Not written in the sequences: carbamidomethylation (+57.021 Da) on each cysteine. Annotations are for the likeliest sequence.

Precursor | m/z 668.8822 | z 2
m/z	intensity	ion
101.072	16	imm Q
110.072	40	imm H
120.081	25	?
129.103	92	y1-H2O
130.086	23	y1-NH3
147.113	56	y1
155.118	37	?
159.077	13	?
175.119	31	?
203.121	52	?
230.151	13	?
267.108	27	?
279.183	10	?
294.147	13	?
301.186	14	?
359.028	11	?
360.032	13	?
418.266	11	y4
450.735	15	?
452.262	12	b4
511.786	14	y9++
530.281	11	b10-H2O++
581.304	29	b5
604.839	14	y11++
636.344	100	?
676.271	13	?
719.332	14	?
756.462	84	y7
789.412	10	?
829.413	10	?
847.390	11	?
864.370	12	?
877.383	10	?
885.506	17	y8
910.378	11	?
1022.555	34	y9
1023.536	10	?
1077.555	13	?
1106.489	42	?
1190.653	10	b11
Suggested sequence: KSVHEPLQTGIK (prob. 0.99)
Molecular formula: C59H101N17O18 | Share of listed intensity explained: 47% | Backbone bonds with an ion: 6 of 11 | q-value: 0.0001 | From protein: ATP synthase subunit alpha (atpA, Q1CWT2) | Position in protein: 140-151 | Species: Myxococcus xanthus | Residues the ladder does not order: S2-V3, P6-Q8, T9-I11

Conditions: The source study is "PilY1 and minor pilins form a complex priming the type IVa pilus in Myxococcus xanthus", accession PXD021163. The sample was taken from Myxococcus xanthus DK 1622. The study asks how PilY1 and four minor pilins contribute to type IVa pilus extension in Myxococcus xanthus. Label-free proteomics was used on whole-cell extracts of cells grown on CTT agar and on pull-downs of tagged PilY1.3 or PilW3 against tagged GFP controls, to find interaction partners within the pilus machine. Recorded for this sample: strain: DK1622 derivative. Enzymatic digestion was performed using trypsin. Recorded on Q Exactive.